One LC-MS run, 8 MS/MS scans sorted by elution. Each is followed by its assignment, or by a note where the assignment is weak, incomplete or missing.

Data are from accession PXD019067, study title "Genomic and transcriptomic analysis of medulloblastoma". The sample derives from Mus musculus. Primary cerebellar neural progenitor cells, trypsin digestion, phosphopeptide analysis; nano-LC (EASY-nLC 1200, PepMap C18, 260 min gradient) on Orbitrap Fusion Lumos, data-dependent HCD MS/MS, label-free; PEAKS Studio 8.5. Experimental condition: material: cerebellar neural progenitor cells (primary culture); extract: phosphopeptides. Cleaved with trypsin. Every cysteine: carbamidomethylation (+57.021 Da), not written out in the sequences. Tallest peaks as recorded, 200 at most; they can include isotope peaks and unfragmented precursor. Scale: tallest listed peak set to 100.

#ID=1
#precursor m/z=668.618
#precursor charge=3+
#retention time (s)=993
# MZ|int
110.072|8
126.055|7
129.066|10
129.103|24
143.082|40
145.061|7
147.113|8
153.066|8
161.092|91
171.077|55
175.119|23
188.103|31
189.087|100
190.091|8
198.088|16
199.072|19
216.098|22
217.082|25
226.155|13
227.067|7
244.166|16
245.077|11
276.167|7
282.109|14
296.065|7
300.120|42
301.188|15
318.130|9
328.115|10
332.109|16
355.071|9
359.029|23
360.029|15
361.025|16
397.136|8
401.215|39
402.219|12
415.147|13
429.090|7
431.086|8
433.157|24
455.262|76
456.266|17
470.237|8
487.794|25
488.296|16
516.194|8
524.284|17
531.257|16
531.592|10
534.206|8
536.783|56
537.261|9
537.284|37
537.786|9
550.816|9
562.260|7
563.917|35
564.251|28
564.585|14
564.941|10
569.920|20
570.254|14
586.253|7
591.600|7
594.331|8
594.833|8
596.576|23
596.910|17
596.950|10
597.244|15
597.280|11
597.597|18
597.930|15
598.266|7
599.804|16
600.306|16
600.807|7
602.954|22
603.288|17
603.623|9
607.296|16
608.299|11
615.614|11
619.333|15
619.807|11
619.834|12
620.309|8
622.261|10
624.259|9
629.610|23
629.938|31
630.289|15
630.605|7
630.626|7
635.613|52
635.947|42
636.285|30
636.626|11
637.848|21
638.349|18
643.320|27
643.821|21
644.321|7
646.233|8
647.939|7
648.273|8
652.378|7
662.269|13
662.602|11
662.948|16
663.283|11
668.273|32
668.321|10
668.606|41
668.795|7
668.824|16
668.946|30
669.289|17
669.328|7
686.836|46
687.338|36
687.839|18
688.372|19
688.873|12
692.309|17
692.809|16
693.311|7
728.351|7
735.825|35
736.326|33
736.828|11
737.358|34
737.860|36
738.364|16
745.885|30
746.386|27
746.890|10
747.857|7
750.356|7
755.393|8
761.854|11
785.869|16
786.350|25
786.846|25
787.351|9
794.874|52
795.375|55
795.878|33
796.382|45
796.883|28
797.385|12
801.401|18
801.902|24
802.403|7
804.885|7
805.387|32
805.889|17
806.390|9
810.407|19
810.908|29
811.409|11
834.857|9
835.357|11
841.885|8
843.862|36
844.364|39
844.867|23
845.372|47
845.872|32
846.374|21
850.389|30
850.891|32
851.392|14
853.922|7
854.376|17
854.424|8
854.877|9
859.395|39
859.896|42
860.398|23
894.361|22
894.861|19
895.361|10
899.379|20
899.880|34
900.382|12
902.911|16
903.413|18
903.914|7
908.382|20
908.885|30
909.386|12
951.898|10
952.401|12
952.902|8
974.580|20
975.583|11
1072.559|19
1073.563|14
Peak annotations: 147.113 is y1; 244.166 is y2; 301.188 is y3; 455.262 is y5; 622.261 is y6; 750.356 is y7; 1072.559 is y10; 536.783 is y10^2; 692.309 is y13^2; 735.825 is y14^2; 786.350 is y15^2; 843.862 is y16^2; 908.382 is y17^2; 951.898 is y18^2; 189.087 is b2; 318.130 is b3; 433.157 is b4; 534.206 is b5; 129.103 is y1-H2O; 226.155 is y2-H2O; 524.284 is y6-H3PO4; 652.378 is y7-H3PO4; 974.580 is y10-H3PO4; 487.794 is y10-H3PO4^2; 599.804 is y12-H3PO4^2; 643.320 is y13-H3PO4^2; 686.836 is y14-H3PO4^2; 737.358 is y15-H3PO4^2; 794.874 is y16-H3PO4^2; 834.857 is y16-H2O^2; 835.357 is y16-NH3^2; 859.395 is y17-H3PO4^2; 899.379 is y17-H2O^2; 902.911 is y18-H3PO4^2; 171.077 is b2-H2O; 300.120 is b3-H2O; 415.147 is b4-H2O; 516.194 is b5-H2O; 161.092 is a2; 662.948 is prec-NH3^3; 145.061 is int(SG); 199.072 is int(SE-H2O); 217.082 is int(SE); 227.067 is int(ED-H2O); 245.077 is int(ED); 332.109 is int(SED); 190.091 is b2+i; 456.266 is y5+i; 488.296 is y10-H3PO4^2+i; 537.284 is y10^2+i; 537.786 is y10^2+2i; 600.306 is y12-H3PO4^2+i; 600.807 is y12-H3PO4^2+2i; 643.821 is y13-H3PO4^2+i; 644.321 is y13-H3PO4^2+2i; 663.283 is prec-NH3^3+i; 687.338 is y14-H3PO4^2+i; 687.839 is y14-H3PO4^2+2i; 692.809 is y13^2+i; 693.311 is y13^2+2i; 736.326 is y14^2+i; 736.828 is y14^2+2i; 737.860 is y15-H3PO4^2+i; 738.364 is y15-H3PO4^2+2i; 786.846 is y15^2+i; 787.351 is y15^2+2i; 795.375 is y16-H3PO4^2+i; 795.878 is y16-H3PO4^2+2i; 796.382 is y16-H3PO4^2+3i; 844.364 is y16^2+i; 844.867 is y16^2+2i; 859.896 is y17-H3PO4^2+i; 860.398 is y17-H3PO4^2+2i; 899.880 is y17-H2O^2+i; 900.382 is y17-H2O^2+2i; 903.413 is y18-H3PO4^2+i; 903.914 is y18-H3PO4^2+2i; 908.885 is y17^2+i; 909.386 is y17^2+2i; 952.401 is y18^2+i; 952.902 is y18^2+2i; 975.583 is y10-H3PO4+i; 1073.563 is y10+i
Suggested sequence: TSEDTSSGS[Phospho]PPKKS[Phospho]PGGPK - 95%

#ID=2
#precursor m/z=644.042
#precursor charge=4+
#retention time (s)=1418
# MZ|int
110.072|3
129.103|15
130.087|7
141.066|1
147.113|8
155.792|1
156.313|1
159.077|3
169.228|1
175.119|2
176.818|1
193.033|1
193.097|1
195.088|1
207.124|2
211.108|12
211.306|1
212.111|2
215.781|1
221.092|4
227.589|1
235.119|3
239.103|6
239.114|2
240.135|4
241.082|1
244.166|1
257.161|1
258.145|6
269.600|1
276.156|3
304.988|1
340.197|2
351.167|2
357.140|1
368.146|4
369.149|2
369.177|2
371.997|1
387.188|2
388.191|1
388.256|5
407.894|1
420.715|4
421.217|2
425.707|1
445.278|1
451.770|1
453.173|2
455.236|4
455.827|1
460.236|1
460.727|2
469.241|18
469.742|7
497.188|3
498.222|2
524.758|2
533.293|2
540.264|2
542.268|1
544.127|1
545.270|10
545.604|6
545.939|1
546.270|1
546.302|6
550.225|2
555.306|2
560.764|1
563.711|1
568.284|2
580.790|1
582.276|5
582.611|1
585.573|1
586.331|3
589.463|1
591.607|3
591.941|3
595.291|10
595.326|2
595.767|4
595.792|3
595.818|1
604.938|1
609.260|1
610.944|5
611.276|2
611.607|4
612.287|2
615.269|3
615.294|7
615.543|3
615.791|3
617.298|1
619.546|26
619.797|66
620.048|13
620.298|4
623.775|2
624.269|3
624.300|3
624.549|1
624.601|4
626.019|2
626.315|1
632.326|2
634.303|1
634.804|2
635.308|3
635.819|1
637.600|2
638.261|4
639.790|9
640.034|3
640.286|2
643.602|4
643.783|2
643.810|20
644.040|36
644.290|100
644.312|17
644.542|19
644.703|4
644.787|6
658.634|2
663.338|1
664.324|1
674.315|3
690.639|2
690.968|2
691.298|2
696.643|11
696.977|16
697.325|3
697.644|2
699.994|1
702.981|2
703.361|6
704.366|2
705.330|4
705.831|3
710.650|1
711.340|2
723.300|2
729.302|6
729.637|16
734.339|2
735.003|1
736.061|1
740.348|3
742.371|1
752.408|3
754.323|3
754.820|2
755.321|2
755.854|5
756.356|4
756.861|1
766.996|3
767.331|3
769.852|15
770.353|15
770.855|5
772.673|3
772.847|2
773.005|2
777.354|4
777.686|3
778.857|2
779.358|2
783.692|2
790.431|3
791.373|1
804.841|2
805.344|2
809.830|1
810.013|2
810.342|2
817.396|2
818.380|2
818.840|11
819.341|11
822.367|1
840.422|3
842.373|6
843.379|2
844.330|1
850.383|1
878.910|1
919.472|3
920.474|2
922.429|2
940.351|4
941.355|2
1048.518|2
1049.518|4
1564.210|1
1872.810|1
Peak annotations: 147.113 is y1; 388.256 is y3; 632.326 is y5; 703.361 is y6; 840.422 is y7; 420.715 is y7^2; 469.241 is y8^2; 817.396 is y14^2; 545.270 is y14^3; 674.315 is y18^3; 772.673 is y20^3; 940.351 is b8; 754.323 is b13^2; 818.840 is b14^2; 624.269 is b16^3; 729.302 is b19^3; 766.996 is b20^3; 129.103 is y1-H2O; 130.087 is y1-NH3; 257.161 is y2-H2O; 258.145 is y2-NH3; 615.294 is y5-NH3; 919.472 is y8-H2O; 460.236 is y8-H2O^2; 460.727 is y8-NH3^2; 524.758 is y9-H2O^2; 455.236 is b4-H3PO4; 542.268 is b5-H3PO4; 842.373 is b8-H3PO4; 705.330 is b13-H3PO4^2; 769.852 is b14-H3PO4^2; 809.830 is b14-H2O^2; 818.380 is b15-H3PO4^2; 922.429 is b17-H3PO4^2; 619.546 is prec-H3PO4^4; 639.790 is prec-NH3^4; 644.040 is prec^4; 453.173 is int(HAED); 550.225 is int(PHAED); 110.072 is immonium H; 421.217 is y7^2+i; 469.742 is y8^2+i; 545.604 is y14^3+i; 545.939 is y14^3+2i; 546.270 is y14^3+3i; 619.797 is prec-H3PO4^4+i; 620.048 is prec-H3PO4^4+2i; 620.298 is prec-H3PO4^4+3i; 624.601 is b16^3+i; 644.290 is prec^4+i; 644.542 is prec^4+2i; 644.787 is prec^4+3i; 704.366 is y6+i; 705.831 is b13-H3PO4^2+i; 754.820 is b13^2+i; 755.321 is b13^2+2i; 767.331 is b20^3+i; 770.353 is b14-H3PO4^2+i; 770.855 is b14-H3PO4^2+2i; 773.005 is y20^3+i; 819.341 is b14^2+i; 843.379 is b8-H3PO4+i; 920.474 is y8-H2O+i; 941.355 is b8+i
Suggested sequence: RTQS[Phospho]SGQDGRPQEEPHAEDLQK - 50% or RT[Phospho]QSSGQDGRPQEEPHAEDLQK - 25% or RTQSS[Phospho]GQDGRPQEEPHAEDLQK - 20%
The site of the modification is ambiguous.

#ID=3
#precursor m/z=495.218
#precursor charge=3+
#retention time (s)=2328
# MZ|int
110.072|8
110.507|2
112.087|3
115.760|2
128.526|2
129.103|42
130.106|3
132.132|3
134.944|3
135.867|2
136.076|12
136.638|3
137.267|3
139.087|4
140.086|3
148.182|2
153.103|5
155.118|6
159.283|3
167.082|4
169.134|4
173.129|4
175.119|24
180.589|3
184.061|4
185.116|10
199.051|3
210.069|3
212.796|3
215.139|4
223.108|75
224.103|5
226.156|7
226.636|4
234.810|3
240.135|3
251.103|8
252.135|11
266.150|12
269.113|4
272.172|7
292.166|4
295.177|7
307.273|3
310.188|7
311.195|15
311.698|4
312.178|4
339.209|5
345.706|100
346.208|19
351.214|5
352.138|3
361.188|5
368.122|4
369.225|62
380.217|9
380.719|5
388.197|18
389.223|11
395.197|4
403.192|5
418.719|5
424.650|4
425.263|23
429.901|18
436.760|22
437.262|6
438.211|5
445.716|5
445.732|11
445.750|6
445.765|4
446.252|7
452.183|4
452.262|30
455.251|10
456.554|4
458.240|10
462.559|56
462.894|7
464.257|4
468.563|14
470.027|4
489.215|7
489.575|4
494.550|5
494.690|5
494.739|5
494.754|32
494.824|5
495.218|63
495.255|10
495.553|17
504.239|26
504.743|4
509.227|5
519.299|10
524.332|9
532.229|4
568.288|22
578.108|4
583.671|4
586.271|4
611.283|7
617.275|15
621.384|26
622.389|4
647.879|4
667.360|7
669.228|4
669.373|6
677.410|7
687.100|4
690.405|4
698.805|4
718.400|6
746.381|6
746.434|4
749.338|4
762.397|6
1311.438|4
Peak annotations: 175.119 is y1; 272.172 is y2; 369.225 is y3; 185.116 is y3^2; 388.197 is y6^2; 617.275 is y9^2; 698.805 is y10^2; 251.103 is b2; 351.214 is y3-H2O; 452.262 is y4-H3PO4; 532.229 is y4-H2O; 226.636 is y4-H3PO4^2; 677.410 is y6-H3PO4; 339.209 is y6-H3PO4^2; 504.239 is y8-H3PO4^2; 568.288 is y9-H3PO4^2; 361.188 is b3-H2O; 611.283 is b5-H3PO4; 418.719 is b7-H3PO4^2; 509.227 is b8-H3PO4^2; 223.108 is a2; 462.559 is prec-H3PO4^3; 489.215 is prec-H2O^3; 495.218 is prec^3; 226.156 is int(PK); 292.166 is int(YK); 112.087 is immonium R-NH3; 136.076 is immonium Y; 462.894 is prec-H3PO4^3+i; 495.553 is prec^3+i; 504.743 is y8-H3PO4^2+i
Suggested sequence: SYKYS[Phospho]PKT[Phospho]PPR - 99%

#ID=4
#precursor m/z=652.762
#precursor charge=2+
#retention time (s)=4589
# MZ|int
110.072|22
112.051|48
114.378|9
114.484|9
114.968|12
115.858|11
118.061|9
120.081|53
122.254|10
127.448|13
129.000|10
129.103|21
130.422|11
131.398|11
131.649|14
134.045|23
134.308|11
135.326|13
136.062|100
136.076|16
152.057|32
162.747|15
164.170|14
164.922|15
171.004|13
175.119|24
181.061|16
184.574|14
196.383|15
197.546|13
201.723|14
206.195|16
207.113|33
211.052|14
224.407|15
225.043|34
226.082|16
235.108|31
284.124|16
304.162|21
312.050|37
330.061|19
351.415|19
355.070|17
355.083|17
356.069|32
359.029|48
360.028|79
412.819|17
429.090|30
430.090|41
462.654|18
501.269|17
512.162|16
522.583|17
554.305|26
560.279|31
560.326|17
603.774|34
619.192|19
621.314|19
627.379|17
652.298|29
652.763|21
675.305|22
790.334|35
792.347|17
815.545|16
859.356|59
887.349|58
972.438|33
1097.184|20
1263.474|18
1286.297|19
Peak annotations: 175.119 is y1; 304.162 is y2; 560.279 is y4; 675.305 is y5; 790.334 is y6; 235.108 is b2; 859.356 is y7-H3PO4; 972.438 is y8-H3PO4; 207.113 is a2; 603.774 is prec-H3PO4^2; 652.763 is prec^2; 120.081 is immonium F
Suggested sequence: FSLS[Phospho]DDQQER - 99%

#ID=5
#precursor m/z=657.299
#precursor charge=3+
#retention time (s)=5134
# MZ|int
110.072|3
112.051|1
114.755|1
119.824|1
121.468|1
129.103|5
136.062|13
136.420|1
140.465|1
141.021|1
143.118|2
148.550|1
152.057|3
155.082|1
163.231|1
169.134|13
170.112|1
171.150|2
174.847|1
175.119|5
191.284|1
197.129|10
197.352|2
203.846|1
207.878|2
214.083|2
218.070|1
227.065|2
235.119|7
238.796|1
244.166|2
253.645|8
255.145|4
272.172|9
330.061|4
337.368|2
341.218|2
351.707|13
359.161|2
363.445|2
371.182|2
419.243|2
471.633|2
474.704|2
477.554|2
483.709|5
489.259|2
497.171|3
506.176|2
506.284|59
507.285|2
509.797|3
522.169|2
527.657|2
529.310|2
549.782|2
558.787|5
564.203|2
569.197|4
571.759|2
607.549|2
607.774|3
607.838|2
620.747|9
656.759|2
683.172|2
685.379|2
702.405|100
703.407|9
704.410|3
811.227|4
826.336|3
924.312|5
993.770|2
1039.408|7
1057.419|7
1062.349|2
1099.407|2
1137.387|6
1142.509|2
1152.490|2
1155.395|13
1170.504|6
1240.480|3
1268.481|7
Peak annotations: 175.119 is y1; 272.172 is y2; 506.284 is y4; 253.645 is y4^2; 702.405 is y6; 351.707 is y6^2; 683.172 is b5; 811.227 is b6; 924.312 is b7; 506.176 is b8^2; 1155.395 is b10; 1268.481 is b11; 255.145 is y2-NH3; 489.259 is y4-NH3; 685.379 is y6-NH3; 826.336 is b7-H3PO4; 497.171 is b8-H2O^2; 1057.419 is b10-H3PO4; 1137.387 is b10-H2O; 569.197 is b10-H2O^2; 1170.504 is b11-H3PO4; 1240.480 is a11; 169.134 is int(PV-CO); 197.129 is int(PV); 235.119 is int(PH); 110.072 is immonium H; 507.285 is y4+i; 703.407 is y6+i; 704.410 is y6+2i
Suggested sequence: S[Phospho]CSMHQLSSGIPVPHPR - 75% or SCS[Phospho]MHQLSSGIPVPHPR - 20%
The site of the modification is ambiguous.

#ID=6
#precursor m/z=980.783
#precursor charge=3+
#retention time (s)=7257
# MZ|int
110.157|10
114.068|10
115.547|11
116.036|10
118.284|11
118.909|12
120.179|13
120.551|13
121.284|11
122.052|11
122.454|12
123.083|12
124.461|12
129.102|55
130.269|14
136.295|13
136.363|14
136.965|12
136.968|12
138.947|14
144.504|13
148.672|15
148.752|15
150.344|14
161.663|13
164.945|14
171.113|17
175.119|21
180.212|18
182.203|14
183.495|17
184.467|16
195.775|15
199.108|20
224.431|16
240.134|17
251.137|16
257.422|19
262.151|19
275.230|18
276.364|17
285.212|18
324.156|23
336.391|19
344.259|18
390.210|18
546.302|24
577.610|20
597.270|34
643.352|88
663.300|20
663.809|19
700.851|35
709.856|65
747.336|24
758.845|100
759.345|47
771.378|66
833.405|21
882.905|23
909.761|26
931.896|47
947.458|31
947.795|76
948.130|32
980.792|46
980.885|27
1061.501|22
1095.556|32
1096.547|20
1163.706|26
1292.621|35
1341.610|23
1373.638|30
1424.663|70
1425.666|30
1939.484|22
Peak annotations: 175.119 is y1; 390.210 is y3; 546.302 is y5; 643.352 is y6; 597.270 is y11^2; 758.845 is y14^2; 771.378 is b7; 1424.663 is b13; 1095.556 is y11-H3PO4; 709.856 is y14-H3PO4^2; 324.156 is int(PPE); 759.345 is y14^2+i; 1425.666 is b13+i
Suggested sequence: ANTLSHFPVECPAPPEPAQSS[Phospho]PGVSQR - 65% or ANTLSHFPVECPAPPEPAQS[Phospho]SPGVSQR - 25%
The site of the modification is ambiguous.

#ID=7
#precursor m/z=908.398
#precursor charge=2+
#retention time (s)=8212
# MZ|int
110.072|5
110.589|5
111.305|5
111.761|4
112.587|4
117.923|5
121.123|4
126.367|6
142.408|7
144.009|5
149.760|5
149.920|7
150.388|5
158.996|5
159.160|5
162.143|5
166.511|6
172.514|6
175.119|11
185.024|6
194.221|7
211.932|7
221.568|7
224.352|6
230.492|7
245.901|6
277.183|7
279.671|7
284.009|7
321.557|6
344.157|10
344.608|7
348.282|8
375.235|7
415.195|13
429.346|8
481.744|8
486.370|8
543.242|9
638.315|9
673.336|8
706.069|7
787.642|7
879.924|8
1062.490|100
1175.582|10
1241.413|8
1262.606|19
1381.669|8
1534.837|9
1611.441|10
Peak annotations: 175.119 is y1; 375.235 is y3; 1062.490 is y9; 1175.582 is y10; 1262.606 is y11; 543.242 is b6-H3PO4
Suggested sequence: LGS[Phospho]SESLPCTAEELSR - 45% or LGSS[Phospho]ESLPCTAEELSR - 45%
The site of the modification is ambiguous.

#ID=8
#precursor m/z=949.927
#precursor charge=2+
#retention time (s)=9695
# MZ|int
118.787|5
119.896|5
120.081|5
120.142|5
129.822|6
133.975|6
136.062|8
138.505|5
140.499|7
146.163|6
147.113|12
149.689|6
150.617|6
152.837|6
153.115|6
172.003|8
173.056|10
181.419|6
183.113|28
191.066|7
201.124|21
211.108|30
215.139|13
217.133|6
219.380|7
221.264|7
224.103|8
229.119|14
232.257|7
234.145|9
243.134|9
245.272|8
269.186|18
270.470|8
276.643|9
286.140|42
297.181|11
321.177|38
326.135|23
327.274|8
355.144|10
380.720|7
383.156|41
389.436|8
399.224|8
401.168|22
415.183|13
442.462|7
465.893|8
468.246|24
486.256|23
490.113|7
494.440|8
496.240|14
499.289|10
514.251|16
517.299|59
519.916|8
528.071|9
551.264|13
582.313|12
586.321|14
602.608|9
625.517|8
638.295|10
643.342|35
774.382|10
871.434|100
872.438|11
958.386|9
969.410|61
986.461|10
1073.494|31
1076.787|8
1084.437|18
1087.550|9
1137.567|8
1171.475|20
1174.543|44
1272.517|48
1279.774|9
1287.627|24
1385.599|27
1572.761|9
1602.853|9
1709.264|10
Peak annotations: 147.113 is y1; 234.145 is y2; 321.177 is y3; 517.299 is y5; 969.410 is y9; 1084.437 is y10; 1171.475 is y11; 1272.517 is y12; 1385.599 is y13; 229.119 is b2; 401.168 is b4; 514.251 is b5; 499.289 is y5-H2O; 586.321 is y6-H3PO4; 643.342 is y7-H3PO4; 774.382 is y8-H3PO4; 871.434 is y9-H3PO4; 986.461 is y10-H3PO4; 1073.494 is y11-H3PO4; 1174.543 is y12-H3PO4; 1287.627 is y13-H3PO4; 1572.761 is y16-H3PO4; 211.108 is b2-H2O; 326.135 is b3-H2O; 383.156 is b4-H2O; 496.240 is b5-H2O; 201.124 is a2; 486.256 is a5; 173.056 is int(DG); 215.139 is int(LT); 286.140 is int(DGL); 399.224 is int(DGLL); 872.438 is y9-H3PO4+i
Suggested sequence: EVDGLLTSDPMGS[Phospho]PVSSK - 99%